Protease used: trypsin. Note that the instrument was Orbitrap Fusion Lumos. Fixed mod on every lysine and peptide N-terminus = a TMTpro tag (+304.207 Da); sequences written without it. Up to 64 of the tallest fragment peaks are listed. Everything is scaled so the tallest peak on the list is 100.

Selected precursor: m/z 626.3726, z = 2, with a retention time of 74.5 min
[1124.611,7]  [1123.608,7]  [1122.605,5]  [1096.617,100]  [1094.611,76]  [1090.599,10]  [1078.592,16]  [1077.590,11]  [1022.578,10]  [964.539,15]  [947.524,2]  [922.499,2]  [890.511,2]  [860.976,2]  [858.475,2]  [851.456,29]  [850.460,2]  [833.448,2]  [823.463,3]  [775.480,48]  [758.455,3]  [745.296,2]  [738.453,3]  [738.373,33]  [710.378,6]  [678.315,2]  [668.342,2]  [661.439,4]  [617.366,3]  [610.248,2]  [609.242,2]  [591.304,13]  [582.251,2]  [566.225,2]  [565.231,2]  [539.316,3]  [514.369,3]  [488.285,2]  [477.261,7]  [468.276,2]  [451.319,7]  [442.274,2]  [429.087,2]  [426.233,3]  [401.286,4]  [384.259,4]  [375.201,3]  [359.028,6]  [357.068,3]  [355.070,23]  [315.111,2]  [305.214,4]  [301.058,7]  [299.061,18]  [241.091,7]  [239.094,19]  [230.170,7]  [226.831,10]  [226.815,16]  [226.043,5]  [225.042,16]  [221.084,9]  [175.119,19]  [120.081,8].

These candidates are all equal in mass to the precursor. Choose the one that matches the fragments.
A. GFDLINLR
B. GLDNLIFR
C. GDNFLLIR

C, that is, GDNFLLIR. Matched b and y ions per candidate: 3 for A, 2 for B and 11 for C.

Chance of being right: 99%
Interpreted peaks: 175.119 -> y1; 401.286 -> y3; 514.369 -> y4; 661.439 -> y5; 775.480 -> y6; 890.511 -> y7; 477.261 -> b2; 591.304 -> b3; 738.373 -> b4; 851.456 -> b5; 964.539 -> b6; 384.259 -> y3-17; 758.455 -> y6-17; 833.448 -> b5-18; 710.378 -> a4; 823.463 -> a5; 617.366 -> parent-18^2; 375.201 -> NFL internal; 488.285 -> NFLL internal; 120.081 -> imm. F; 305.214 -> tag ion